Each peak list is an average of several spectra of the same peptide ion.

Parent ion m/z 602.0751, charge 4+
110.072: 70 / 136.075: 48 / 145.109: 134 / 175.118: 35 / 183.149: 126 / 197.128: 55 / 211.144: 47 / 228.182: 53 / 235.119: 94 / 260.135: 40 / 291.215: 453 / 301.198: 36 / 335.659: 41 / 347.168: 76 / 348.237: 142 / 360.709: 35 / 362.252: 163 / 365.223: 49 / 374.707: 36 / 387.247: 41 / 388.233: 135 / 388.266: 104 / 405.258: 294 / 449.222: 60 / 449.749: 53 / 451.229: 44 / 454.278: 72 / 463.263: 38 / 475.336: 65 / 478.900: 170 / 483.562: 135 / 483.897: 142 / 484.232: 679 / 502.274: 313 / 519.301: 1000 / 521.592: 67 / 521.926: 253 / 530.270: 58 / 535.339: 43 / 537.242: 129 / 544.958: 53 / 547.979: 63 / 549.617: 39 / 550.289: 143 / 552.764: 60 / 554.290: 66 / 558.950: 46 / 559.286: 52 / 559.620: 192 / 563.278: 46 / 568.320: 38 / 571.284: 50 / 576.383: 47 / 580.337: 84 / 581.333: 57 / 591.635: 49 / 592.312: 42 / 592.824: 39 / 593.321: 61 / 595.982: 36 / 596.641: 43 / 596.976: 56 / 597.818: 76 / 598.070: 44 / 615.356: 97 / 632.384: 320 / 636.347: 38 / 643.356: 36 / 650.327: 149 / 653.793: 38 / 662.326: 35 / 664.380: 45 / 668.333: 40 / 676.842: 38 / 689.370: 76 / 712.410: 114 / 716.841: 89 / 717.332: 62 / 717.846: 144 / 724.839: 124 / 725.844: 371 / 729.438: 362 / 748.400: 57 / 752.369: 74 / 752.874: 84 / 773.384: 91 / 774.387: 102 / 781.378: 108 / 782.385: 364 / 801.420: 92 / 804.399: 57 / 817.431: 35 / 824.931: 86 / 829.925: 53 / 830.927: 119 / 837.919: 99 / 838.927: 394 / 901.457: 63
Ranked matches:
1) (itraq4)-SDK(itraq4)EW(ox)NRDDLLPLNNK(itraq4) | 0.99
Bonds covered: 10 of 15
Order not fixed by the main ion series: S1-D2, K3-E4, W5-D8
Annotation: {"tag ion": 145.11, "int. LP-CO": 183.15, "int. LP": 211.14, "y1": 291.22, "b2": 347.17, "y5^2": 365.22, "b4^2": 374.71, "y2-H2O": 387.25, "y2-NH3": 388.23, "y2": 405.26, "b9^3": 484.23, "y3-NH3": 502.27, "y3": 519.30, "b10^3": 521.93, "b11^3": 559.62, "prec-NH3^4": 597.82, "prec-NH3^4 13C": 598.07, "y4-NH3": 615.36, "y4": 632.38, "b8^2": 668.33, "y5-NH3": 712.41, "b9-H2O^2": 716.84, "b9-NH3^2": 717.33, "b9^2": 725.84, "y5": 729.44, "b4": 748.40, "b10-H2O^2": 773.38, "b10^2": 782.39, "b11-H2O^2": 829.93, "b11^2": 838.93}

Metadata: Sampled organism(s): Plasmodium falciparum. How were the ions fragmented? By HCD.